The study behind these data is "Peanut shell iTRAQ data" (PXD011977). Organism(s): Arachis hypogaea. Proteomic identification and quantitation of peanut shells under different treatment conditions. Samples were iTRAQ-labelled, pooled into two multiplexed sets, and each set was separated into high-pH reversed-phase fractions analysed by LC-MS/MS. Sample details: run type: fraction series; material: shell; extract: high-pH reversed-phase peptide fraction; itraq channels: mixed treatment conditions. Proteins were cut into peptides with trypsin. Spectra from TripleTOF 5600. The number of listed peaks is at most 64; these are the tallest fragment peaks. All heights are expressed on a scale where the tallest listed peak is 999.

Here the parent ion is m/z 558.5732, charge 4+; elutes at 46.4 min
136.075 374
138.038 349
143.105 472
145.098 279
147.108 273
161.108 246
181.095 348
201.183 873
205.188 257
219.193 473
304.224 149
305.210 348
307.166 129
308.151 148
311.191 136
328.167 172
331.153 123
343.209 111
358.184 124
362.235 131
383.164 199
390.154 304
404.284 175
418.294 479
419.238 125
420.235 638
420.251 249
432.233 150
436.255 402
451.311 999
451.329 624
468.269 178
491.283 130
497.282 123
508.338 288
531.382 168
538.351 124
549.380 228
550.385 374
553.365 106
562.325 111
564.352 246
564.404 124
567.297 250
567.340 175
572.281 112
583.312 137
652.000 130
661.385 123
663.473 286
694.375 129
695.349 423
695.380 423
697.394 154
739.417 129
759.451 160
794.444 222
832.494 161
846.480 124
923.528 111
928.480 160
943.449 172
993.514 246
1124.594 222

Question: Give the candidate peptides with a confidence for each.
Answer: [iTRAQ8plex]-DFQVQAMPTFVLVK[iTRAQ8plex] 0.99

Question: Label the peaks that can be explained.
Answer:
y1	451.311
b1	420.235
b3	695.380
y2	550.385
intact tag	305.210
y3	663.473
b2	567.297
b6	993.514
b4	794.444

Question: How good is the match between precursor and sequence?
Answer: The calculated m/z equals 558.5734; accordingly, the error equals -0.4 ppm.

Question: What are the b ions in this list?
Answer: b1, b2, b3, b4 and b6.